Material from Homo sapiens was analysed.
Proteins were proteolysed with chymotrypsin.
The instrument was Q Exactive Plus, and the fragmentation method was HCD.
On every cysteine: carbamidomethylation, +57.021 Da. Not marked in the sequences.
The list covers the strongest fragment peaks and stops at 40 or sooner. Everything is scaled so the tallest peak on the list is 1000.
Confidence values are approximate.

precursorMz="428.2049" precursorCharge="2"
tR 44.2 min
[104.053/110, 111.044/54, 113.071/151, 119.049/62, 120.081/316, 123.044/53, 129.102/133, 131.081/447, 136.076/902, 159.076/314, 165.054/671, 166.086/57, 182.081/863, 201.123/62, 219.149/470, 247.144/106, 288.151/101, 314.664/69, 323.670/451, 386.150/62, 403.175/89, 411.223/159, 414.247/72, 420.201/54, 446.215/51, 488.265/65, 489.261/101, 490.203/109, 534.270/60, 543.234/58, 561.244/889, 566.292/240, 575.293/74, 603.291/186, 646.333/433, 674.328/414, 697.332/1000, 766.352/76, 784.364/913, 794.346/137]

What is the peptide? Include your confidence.
ASMRDLY
Match confidence: 99%
Alternatives: n/a

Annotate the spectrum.
104.053 is imm(M); 131.081 is a(2); 136.076 is imm(Y); 159.076 is b(2); 182.081 is y(1); 288.151 is internal MR; 403.175 is internal MRD; 446.215 is b(4); 490.203 is internal SMRD; 543.234 is b(5)-H2O; 561.244 is b(5); 566.292 is y(4); 646.333 is a(6); 674.328 is b(6); 697.332 is y(5); 766.352 is y(6)-H2O; 784.364 is y(6)

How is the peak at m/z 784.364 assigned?
Assignment for m/z 784.364: y(6), i.e. the last 6 residues (SMRDLY), charge 1+.

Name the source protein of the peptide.
Ras-related protein Rap-2a (RAP2A, P10114), residues 65 to 71 (other genes whose proteins hold it: 2).

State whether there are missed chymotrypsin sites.
The chain stayed uncut after L6, which makes 1.

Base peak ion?
m/z 697.332 is y(5): the last 5 residues (MRDLY), charge 1+.